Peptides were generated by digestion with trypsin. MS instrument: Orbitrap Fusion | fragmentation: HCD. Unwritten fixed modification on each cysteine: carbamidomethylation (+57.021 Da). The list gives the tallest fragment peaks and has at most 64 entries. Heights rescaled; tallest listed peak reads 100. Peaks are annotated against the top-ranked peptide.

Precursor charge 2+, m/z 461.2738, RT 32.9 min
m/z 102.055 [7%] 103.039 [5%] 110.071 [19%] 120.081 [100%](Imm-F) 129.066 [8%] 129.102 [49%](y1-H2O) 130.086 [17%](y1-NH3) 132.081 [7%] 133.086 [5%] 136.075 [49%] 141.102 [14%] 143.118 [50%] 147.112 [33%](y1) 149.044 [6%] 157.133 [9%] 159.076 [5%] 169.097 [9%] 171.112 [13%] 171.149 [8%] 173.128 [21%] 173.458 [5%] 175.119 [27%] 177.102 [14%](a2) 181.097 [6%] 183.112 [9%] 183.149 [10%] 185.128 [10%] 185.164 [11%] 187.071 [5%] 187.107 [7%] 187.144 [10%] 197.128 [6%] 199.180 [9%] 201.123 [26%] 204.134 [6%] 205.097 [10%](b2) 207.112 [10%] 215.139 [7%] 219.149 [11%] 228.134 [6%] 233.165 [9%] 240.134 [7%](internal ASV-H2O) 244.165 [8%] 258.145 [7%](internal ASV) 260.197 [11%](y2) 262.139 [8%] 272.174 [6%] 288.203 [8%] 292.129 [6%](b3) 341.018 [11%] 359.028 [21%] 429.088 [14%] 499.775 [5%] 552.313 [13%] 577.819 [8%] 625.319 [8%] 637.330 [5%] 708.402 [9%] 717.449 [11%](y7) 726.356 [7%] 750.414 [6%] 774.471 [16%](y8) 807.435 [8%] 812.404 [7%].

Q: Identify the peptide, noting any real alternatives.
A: FGSASVLLK
Conf.: 0.98

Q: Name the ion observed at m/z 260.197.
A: m/z: 260.197 | Ion: y2 | Description: the last 2 residues (LK), charge 1+

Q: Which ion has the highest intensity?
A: The signal at m/z 120.081 corresponds to Imm-F, namely the immonium ion of phenylalanine.